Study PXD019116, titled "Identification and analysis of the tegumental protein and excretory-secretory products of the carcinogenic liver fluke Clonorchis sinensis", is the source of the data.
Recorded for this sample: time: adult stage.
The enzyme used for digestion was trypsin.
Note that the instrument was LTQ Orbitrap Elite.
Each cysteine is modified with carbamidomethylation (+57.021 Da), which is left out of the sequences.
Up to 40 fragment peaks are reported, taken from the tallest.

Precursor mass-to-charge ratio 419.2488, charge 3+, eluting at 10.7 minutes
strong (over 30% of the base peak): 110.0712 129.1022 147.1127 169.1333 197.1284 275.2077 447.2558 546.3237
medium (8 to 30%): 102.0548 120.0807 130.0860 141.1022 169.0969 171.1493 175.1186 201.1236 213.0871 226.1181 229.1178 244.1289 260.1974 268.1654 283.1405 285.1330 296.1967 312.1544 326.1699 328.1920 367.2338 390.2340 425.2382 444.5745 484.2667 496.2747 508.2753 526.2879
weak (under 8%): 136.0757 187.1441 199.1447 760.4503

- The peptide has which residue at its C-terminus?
  Lysine, written K.

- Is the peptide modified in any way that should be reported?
  No, none.

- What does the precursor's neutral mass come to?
  1254.725 Da, i.e. (m/z − 1.00728) × 3.

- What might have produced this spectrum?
  APVVETIVGDKK, 99%

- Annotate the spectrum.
  imm E at 102.0548, y1-H2O at 129.1022, y1-NH3 at 130.0860, a2 at 141.1022, y1 at 147.1127, b2 at 169.0969, b3 at 268.1654, y2 at 275.2077, PVV internal at 296.1967, b4 at 367.2338, y3 at 390.2340, PVVE internal at 425.2382, y4 at 447.2558, b5 at 496.2747, PVVET internal at 526.2879, y5 at 546.3237, y7 at 760.4503

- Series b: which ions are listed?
  b2, b3, b4 and b5.

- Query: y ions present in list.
  y1, y2, y3, y4, y5 and y7.